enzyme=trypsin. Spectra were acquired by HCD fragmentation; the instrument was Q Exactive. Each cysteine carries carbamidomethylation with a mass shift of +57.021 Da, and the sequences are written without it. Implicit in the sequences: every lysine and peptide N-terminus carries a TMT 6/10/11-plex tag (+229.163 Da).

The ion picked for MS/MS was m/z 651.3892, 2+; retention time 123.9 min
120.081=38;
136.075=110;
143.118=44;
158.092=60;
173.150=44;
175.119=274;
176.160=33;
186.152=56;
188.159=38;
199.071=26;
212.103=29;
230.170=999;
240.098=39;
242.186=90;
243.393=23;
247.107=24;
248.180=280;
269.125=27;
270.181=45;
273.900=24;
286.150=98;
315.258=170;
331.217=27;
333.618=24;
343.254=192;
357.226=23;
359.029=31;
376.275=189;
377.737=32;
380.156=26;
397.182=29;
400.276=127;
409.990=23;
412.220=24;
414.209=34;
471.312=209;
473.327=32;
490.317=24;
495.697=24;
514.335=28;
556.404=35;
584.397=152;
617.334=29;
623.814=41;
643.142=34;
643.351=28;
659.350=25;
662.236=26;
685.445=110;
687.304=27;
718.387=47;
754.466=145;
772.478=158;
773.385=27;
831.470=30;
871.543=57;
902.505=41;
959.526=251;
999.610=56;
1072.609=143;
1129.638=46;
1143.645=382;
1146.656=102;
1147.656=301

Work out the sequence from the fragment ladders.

At charge 2+, a precursor m/z of 651.3892 gives a neutral mass of 1300.764 Da.

We read the y series from the C-terminus, starting from water plus a proton (19.018):
y1 175.119: +156.101 = R
y ion 617.334: +442.215 = a gap, left open
y ion 718.387: +101.053 = T
y ion 831.470: +113.083 = L/I
y ion 902.505: +71.035 = A
y ion 959.526: +57.021 = G
Last y ion to whole peptide (MH+): 342.25 = L/I with the terminal +229.16

From the N-terminus, the b series, with one proton (1.007) as its origin:
b1 343.254: +342.247 = L/I with the terminal +229.16
b2 400.276: +57.022 = G
b3 471.312: +71.036 = A
b4 584.397: +113.085 = L/I
b5 685.445: +101.048 = T
b6 772.478: +87.033 = S
b7 871.543: +99.065 = V
b8 999.610: +128.067 = Q
The gap from the last b ion to the whole peptide (MH+, less water) is 284.15, which corresponds to a gap consistent with Q + R

b 999.610 plus y 175.119 differs from the neutral mass plus two protons by 128.05 = Q

The peptide matched here is LGAITSVQQR; its mass is calculated as 1300.767 Da. The ladders do not distinguish L from I.

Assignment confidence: 0.99
Matched peaks: 158.092 y1-NH3, 175.119 y1, 230.170 cleaved tag, 286.150 y2-NH3, 315.258 a1, 343.254 b1, 400.276 b2, 414.209 y3-NH3, 471.312 b3, 556.404 a4, 584.397 b4, 617.334 y5, 685.445 b5, 718.387 y6, 754.466 b6-H2O, 772.478 b6, 831.470 y7, 871.543 b7, 902.505 y8, 959.526 y9, 999.610 b8